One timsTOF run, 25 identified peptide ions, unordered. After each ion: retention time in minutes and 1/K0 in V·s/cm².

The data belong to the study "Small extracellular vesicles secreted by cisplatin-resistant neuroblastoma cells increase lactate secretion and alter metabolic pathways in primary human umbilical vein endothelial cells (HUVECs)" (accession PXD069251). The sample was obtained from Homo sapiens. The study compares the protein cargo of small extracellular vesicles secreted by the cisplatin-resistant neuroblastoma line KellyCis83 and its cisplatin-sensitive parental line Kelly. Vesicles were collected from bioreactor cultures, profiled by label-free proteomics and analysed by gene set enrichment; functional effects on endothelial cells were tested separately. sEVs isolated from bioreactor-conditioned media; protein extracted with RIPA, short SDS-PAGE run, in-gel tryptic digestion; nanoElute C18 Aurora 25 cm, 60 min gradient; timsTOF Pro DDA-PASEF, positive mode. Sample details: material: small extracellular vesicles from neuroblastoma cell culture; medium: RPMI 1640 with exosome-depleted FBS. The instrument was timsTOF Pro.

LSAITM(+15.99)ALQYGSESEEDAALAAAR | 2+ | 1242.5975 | 45.3 min | 1.291
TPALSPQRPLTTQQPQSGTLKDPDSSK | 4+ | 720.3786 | 21.3 min | 0.959
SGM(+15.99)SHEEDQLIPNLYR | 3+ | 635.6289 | 56.8 min | 0.821
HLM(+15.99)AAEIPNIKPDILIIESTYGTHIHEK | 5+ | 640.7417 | 41.4 min | 0.883
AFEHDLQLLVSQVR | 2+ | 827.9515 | 42.7 min | 1.099
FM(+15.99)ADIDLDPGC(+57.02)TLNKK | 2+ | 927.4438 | 31.6 min | 1.188
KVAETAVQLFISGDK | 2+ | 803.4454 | 34.7 min | 1.056
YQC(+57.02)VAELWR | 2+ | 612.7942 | 32.6 min | 0.915
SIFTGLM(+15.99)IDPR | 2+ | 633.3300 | 40.6 min | 0.982
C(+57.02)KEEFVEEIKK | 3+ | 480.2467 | 14.5 min | 0.774
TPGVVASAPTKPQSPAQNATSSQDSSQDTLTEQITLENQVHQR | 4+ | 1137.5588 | 29.6 min | 1.144
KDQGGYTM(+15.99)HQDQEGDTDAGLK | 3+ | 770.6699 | 10.7 min | 0.894
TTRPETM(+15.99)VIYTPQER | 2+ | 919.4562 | 18.6 min | 1.101
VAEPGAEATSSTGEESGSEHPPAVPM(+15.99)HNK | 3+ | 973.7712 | 15.4 min | 1.090
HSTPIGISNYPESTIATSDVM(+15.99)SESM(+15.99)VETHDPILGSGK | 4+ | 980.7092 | 36.6 min | 1.106
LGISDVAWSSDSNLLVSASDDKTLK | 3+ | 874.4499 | 44.7 min | 1.091
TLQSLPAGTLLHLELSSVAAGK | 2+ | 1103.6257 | 48.6 min | 1.338
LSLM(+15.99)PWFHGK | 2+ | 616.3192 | 32.7 min | 0.907
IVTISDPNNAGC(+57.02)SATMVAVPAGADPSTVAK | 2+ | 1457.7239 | 37.0 min | 1.377
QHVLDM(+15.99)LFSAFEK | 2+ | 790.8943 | 45.5 min | 1.037
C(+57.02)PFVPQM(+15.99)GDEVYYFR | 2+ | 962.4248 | 38.8 min | 1.170
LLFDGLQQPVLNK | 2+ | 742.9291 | 42.2 min | 1.032
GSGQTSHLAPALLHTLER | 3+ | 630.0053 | 28.9 min | 0.919
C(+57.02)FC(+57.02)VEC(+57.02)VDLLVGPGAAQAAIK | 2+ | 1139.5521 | 48.8 min | 1.247
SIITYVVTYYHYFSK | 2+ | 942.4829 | 53.6 min | 1.187